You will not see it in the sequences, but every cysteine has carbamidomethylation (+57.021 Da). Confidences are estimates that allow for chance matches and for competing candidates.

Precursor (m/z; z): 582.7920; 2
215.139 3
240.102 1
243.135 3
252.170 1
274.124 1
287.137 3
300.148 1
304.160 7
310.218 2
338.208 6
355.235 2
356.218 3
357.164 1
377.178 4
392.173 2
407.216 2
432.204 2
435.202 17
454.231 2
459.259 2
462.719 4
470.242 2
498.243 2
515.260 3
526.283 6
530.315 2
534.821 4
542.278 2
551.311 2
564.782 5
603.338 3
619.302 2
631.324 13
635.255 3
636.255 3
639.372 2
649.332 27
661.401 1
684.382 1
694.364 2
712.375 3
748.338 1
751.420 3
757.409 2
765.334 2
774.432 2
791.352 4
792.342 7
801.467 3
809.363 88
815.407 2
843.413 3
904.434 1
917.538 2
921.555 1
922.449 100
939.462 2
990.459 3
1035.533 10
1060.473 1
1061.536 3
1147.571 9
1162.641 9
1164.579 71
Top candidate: ELLCK[+86.0368]MER, probability 0.90
Modifications: hydroxyisobutyrylation on K5 | Formula: C48H85N13O16S2 | Calculated mass: 1163.5679 Da | Precursor mass error: +1.4 ppm | Share of listed intensity explained: 78% | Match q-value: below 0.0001 | Protein match: Rab11 family-interacting protein 3 (Rab11fip3, Q8CHD8) | Order taken from the database: none
Fragment annotation:
m/z 304.16: y2+
m/z 435.20: y3+
m/z 649.33: y4+
m/z 809.36: y5+
m/z 922.45: y6+
m/z 1035.53: y7+
m/z 243.14: b2+
m/z 356.22: b3+
m/z 990.46: b7+
m/z 287.14: y2-NH3+
m/z 631.32: y4-H2O+
m/z 791.35: y5-H2O+
m/z 792.34: y5-NH3+
m/z 904.43: y6-H2O+
m/z 338.21: b3-H2O+
m/z 498.24: b4-H2O+
m/z 712.38: b5-H2O+
m/z 843.41: b6-H2O+
m/z 215.14: a2+
m/z 1164.58: precursor+
m/z 274.12: internal-LC
m/z 635.26: internal-CK[+86.0368]ME

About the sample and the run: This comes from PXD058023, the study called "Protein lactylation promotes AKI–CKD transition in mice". Source organism: Mus musculus. Sample conditions: material: kidney. The proteins had been digested by trypsin. The instrument used was timsTOF Pro. Fragments with a clear isotope pattern were recalculated as singly charged ions.